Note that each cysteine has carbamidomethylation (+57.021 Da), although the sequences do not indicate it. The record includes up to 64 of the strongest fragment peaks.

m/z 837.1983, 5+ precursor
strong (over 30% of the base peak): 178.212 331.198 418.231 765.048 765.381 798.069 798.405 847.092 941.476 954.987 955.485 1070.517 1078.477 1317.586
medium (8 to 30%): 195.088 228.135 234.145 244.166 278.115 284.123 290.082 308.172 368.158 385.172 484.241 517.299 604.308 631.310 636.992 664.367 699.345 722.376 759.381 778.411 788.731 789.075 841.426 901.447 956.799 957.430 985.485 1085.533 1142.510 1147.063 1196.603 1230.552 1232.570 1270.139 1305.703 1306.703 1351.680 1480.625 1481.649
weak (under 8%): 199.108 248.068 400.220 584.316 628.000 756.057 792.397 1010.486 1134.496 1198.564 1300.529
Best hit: HGILYDEEKHKPFSQVPTGEVFYYSCEYNFVSPSK (prob. 0.99)
Monoisotopic mass: 4180.9517 Da | Explained intensity: 76% | Bonds covered: 22 of 34 | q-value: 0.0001 | Order not shown by the fragments: H1-G2, L4-Y5, H10-S14, Q15-V16, P17-E20, S34-K35
Fragment matches: 234.15: y2, 331.20: y3, 418.23: y4, 517.30: y5, 664.37: y6, 778.41: y7, 941.48: y8, 1070.52: y9, 1230.55: y10, 1317.59: y11, 195.09: b2, 308.17: b3, 584.32: b5, 699.35: b6, 957.43: b8, 1085.53: b9, 841.43: b14^2+, 954.99: b16^2+, 636.99: b16^3+, 1147.06: b20^2+, 765.05: b20^3+, 1196.60: b21^2+, 798.07: b21^3+, 1270.14: b22^2+, 847.09: b22^3+, 1351.68: b23^2+, 901.45: b23^3+, 400.22: y4-H2O, 199.11: internal-PT, 228.14: internal-QV, 248.07: internal-SC, 278.12: internal-YN, 290.08: internal-CE, 385.17: internal-PTGE, 484.24: internal-PTGEV, 631.31: internal-PTGEVF, 765.38: b20^3+ isotope, 798.41: b21^3+ isotope, 955.49: b16^2+ isotope

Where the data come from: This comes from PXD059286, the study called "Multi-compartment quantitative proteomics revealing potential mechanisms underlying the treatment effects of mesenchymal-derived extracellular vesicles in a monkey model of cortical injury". The sample material stems from Macaca mulatta. Aged female rhesus monkeys received a cortical injury to the hand area of primary motor cortex and were given intravenous vehicle (PBS) or mesenchymal stromal cell-derived extracellular vesicles; brain tissue, CSF and plasma proteomes were profiled over time. These runs are depleted plasma collected 14 days after injury, before the second infusion, from six monkeys. Recorded for this sample: material: depleted plasma; health: cortical injury of primary motor cortex; time: 14 days after injury (before second infusion). Enzymatic digestion was performed using trypsin. The mass spectrometer used was Orbitrap Fusion Lumos, with HCD as the fragmentation method.